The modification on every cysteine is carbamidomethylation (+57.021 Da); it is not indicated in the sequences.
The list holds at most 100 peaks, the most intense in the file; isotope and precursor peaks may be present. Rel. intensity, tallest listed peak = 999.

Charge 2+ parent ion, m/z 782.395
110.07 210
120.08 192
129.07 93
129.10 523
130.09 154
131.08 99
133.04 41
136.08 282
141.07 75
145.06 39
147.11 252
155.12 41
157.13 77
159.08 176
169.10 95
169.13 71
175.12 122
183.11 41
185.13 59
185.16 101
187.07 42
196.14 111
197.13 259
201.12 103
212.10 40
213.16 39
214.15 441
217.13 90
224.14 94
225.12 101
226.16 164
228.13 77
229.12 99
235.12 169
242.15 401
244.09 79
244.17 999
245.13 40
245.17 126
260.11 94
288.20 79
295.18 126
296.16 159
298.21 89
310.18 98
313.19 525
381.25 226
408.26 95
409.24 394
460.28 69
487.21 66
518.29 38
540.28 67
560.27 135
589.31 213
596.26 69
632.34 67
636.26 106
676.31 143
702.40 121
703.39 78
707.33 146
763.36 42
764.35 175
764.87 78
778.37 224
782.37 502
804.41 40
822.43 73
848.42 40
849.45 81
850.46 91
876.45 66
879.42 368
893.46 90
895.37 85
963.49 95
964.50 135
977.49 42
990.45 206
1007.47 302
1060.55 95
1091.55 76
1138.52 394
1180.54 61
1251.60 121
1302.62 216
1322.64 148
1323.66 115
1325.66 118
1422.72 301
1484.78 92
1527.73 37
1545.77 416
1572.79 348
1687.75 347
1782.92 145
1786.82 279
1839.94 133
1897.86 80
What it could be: {"QLALMQTAFNSDPK": "99%"}
Modifications: none
Formula: C68H110N18O22S
Backbone bonds with an ion: 10 of 13
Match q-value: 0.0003
Taxon: Nematostella vectensis
Measured neutral mass: 1562.775 Da
Fragment matches:
147.11  y(1)
244.17  y(2)
560.27  y(5)
707.33  y(6)
778.37  y(7)
879.42  y(8)
1007.47  y(9)
1138.52  y(10)
1251.60  y(11)
1322.64  y(12)
242.15  b(2)
313.19  b(3)
129.10  y(1)-H2O
130.09  y(1)-NH3
226.16  y(2)-H2O
990.45  y(9)-NH3
224.14  b(2)-H2O
225.12  b(2)-NH3
295.18  b(3)-H2O
296.16  b(3)-NH3
408.26  b(4)-H2O
409.24  b(4)-NH3
540.28  b(5)-NH3
1302.62  b(12)-H2O
214.15  a(2)
157.13  int LA-CO
185.13  int LA
245.13  int LM
260.11  int MQ
298.21  int LAL
120.08  imm. F
245.17  y(2) 13C

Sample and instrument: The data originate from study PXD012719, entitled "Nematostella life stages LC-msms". The sample is from Nematostella vectensis. Peptides were generated by digestion with trypsin. Instrument = Q Exactive. The peak lists were processed by MaxQuant, which moves fragments of known charge to their 1+ m/z.